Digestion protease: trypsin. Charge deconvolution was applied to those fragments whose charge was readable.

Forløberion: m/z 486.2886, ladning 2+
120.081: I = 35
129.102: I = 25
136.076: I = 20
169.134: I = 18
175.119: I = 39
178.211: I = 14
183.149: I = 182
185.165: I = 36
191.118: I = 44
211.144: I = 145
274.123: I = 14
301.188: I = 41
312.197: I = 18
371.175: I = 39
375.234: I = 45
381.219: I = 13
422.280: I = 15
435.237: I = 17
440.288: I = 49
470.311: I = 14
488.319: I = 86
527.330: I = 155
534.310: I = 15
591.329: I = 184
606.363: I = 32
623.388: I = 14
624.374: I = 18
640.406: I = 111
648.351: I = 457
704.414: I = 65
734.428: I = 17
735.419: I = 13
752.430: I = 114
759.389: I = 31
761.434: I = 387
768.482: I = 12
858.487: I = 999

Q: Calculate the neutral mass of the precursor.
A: A neutral mass of 970.563 Da follows from (m/z − 1.00728) × 2.

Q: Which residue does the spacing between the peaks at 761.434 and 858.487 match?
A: Observed 97.053, residue mass 97.053, matched to proline (P).

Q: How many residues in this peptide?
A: Number of residues: 8.

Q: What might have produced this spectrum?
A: IPLC(cam)LTVR, confident, 99%

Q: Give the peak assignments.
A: 858.487 -> y(7); 648.351 -> y(5); 761.434 -> y(6); 183.149 -> a(2); 211.144 -> b(2); 488.319 -> y(4); 375.234 -> y(3); 371.175 -> internal-PLC(cam); 175.119 -> y(1); 470.311 -> y(4)-H2O; 274.123 -> internal-LC(cam); 381.219 -> y(6)²⁺